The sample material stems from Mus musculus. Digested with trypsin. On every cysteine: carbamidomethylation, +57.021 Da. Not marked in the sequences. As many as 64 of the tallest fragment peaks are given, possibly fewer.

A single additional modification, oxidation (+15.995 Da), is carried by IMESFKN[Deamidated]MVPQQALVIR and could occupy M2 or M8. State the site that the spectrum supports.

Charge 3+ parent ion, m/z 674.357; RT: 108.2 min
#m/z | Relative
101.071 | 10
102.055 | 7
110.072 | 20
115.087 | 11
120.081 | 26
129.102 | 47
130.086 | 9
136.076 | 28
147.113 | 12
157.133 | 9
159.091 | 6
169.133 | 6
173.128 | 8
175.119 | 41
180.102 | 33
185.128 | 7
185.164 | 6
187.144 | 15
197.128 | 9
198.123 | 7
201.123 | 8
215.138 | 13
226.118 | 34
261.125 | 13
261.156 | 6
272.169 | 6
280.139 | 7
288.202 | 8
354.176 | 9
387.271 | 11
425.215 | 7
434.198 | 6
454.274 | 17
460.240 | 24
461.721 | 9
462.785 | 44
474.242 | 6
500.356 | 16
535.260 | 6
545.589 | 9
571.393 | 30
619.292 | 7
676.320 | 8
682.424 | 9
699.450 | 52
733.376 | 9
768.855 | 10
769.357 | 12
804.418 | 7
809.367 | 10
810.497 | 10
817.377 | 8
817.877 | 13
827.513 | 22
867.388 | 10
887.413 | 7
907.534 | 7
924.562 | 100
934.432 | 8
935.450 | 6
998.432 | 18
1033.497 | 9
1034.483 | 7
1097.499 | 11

A modification at M2 accounts for b2 at 261.125, b7++ at 434.198 and b7 at 867.388, whereas one at M8 does not. The modification is located at M2, i.e. IM[Oxidation]ESFKN[Deamidated]MVPQQALVIR.

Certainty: 90%
Peak annotations: y1 = 175.119; y2 = 288.202; y3 = 387.271; y4 = 500.356; y5 = 571.393; y6 = 699.450; y7 = 827.513; y8 = 924.562; y8++ = 462.785; b2 = 261.125; b7 = 867.388; b7++ = 434.198; b8 = 998.432; b9 = 1097.499; y6-NH3 = 682.424; y8-NH3 = 907.534; y8-NH3++ = 454.274; b2-CH4SO = 197.128; b8-CH4SO = 934.432; b9-CH4SO = 1033.497; internal AL-CO = 157.133; internal AL = 185.128; internal PQ-CO = 198.123; internal PQ = 226.118; internal PQQ = 354.176; internal PQQA = 425.215; imm. Q = 101.071; imm. E = 102.055; imm. F = 120.081